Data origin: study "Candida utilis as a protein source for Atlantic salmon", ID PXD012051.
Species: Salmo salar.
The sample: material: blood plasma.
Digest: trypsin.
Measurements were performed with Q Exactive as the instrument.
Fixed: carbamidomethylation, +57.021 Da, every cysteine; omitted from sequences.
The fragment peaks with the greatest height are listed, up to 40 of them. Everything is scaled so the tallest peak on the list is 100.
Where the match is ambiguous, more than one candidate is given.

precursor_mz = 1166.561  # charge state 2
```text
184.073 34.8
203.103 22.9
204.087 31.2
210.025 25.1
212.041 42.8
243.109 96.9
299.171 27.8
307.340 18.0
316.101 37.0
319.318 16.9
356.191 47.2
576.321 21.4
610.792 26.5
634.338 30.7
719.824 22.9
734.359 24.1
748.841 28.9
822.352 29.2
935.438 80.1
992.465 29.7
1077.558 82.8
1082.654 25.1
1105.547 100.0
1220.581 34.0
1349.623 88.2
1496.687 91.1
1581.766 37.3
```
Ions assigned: 822.35 is b6 | 935.44 is b7 +L | 992.47 is b8 +G | 1105.55 is b9 +I | 1220.58 is b10 +D | 610.79 is b10 2+ | 1349.62 is b11 +E | 1496.69 is b12 +F | 748.84 is b12 2+ | 1077.56 is a9 | 203.10 is int TT | 243.11 is int NQ | 356.19 is int INQ
Putative IDs:
* NYREVCLGIDEFINQITTF: 90%
Modified residues: only the fixed ones
Formula: C104H158N26O33S
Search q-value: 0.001
Precursor neutral mass: 2331.107 Da
Termini: one end was not made by the enzyme